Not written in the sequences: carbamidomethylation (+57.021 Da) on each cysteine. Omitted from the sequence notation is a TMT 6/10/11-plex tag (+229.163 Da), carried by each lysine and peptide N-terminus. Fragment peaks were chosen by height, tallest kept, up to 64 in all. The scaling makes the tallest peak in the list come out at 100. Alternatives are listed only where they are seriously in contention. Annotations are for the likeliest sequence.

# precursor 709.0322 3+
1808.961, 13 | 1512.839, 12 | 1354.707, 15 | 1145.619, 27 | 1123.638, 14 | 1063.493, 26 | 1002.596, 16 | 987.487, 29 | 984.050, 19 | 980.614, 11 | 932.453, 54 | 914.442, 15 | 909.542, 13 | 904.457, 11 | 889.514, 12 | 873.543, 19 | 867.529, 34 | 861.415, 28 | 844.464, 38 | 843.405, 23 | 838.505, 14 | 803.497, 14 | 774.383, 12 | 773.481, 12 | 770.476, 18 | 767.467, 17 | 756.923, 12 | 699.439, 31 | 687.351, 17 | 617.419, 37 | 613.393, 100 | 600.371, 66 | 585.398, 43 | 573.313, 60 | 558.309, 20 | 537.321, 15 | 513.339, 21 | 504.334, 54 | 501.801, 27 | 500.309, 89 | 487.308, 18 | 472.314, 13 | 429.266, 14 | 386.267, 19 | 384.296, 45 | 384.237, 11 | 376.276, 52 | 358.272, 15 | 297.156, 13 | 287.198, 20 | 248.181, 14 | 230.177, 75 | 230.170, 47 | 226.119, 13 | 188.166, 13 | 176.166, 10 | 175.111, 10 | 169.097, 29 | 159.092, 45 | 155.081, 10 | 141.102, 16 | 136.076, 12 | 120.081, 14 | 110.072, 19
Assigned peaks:
159.092,Imm-W
230.170,tag ion
376.276,y1
429.266,b2
487.308,y2-17
504.334,y2
558.309,b3
617.419,y3
687.351,b4
774.383,b5
803.497,y4
843.405,b6-18
861.415,b6
904.457,a7
914.442,b7-18
932.453,b7
1063.493,b8
Best candidate: AQEESSAMMQWLQK
Probability correct: 0.99
Chemical formula: C86[13C]8H151N21[15N]2O28S2
Monoisotopic mass: 2124.0749 Da
Precursor mass error: -0.1 ppm
Backbone bonds with an ion: 11 of 13
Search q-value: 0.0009
Protein match: Dystonin (DST, Q03001)
Residues: 4518-4531
Species: Homo sapiens
Measured neutral mass: 2124.075 Da

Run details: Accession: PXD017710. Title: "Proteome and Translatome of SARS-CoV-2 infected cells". Origin (species): Homo sapiens. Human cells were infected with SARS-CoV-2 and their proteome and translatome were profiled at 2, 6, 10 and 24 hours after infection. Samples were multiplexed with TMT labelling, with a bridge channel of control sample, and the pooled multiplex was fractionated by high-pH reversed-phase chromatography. Recorded for this sample: run type: fraction series; material: cells; fraction: 5. The proteins were cleaved with trypsin. Fragment spectra were generated by HCD and measured on Q Exactive HF.